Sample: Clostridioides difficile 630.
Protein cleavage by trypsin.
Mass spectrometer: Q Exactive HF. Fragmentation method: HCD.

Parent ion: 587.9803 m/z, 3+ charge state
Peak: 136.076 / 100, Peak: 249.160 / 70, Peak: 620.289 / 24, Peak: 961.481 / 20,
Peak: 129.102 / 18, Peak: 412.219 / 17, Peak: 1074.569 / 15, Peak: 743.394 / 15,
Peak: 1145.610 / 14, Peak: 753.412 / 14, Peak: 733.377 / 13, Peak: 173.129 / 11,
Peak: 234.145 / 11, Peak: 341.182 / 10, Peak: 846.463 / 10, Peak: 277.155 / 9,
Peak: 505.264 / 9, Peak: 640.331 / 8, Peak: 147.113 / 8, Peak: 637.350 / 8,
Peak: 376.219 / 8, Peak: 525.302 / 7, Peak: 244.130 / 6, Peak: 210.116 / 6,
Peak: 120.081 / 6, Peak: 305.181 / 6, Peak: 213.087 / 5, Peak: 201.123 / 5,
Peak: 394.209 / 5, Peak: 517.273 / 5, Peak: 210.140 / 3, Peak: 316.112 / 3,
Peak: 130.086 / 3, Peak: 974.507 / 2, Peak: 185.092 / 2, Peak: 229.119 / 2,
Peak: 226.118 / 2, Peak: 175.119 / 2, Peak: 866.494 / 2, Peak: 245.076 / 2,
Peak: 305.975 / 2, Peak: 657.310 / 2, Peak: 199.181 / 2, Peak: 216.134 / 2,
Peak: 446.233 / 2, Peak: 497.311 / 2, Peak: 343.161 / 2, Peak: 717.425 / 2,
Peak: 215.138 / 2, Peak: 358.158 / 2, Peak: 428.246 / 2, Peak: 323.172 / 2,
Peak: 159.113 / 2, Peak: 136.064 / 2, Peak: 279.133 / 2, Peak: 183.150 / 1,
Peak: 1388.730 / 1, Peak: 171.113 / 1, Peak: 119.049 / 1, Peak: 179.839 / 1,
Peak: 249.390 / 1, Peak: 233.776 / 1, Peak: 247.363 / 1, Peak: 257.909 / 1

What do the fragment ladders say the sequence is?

Taking the precursor at m/z 587.9803 with its charge of 3+, we get a neutral mass of 1760.919 Da.

y ladder from the C-terminus, baseline water + proton = 19.018:
y1 147.113: +128.095 = K
y2 234.145: +87.032 = S
y3 305.181: +71.036 = A
y4 376.219: +71.038 = A
y5 505.264: +129.045 = E
y6 620.289: +115.025 = D
y7 733.377: +113.088 = L/I
y8 846.463: +113.086 = L/I
y9 961.481: +115.018 = D
y10 1074.569: +113.088 = L/I
y11 1145.610: +71.041 = A
y13 1388.730: +243.120 = possibly D + K, or G + W, or R + S (order not shown)
Last y -> MH+ (whole peptide): 373.20 = unidentified residues

These steps get as far as <373.20><243.120>ALDLLDEAASK, leaving the gaps open. Each L may be isoleucine.

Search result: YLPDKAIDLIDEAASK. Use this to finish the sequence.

Gap 373.20 -> YLP (373.200)
Gap 243.120 -> DK (243.122)
Calculated mass 1760.920 Da; observed 1760.919 Da.

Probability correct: 0.99
Annotation:
* 129.10 = y1-H2O
* 130.09 = y1-NH3
* 136.08 = immonium Y
* 147.11 = y1
* 185.09 = internal-PD-CO
* 201.12 = internal-ID-CO
* 213.09 = internal-PD
* 216.13 = y2-H2O
* 229.12 = internal-ID
* 234.15 = y2
* 244.13 = y5-H2O^2+
* 245.08 = internal-DE
* 249.16 = a2
* 277.16 = b2
* 305.18 = y3
* 316.11 = internal-DEA
* 341.18 = internal-PDK
* 376.22 = y4
* 412.22 = internal-PDKA
* 505.26 = y5
* 525.30 = internal-PDKAI
* 620.29 = y6
* 637.35 = y12^2+
* 640.33 = internal-PDKAID
* 733.38 = y7
* 743.39 = y14^2+
* 846.46 = y8
* 961.48 = y9
* 1074.57 = y10
* 1145.61 = y11
* 1388.73 = y13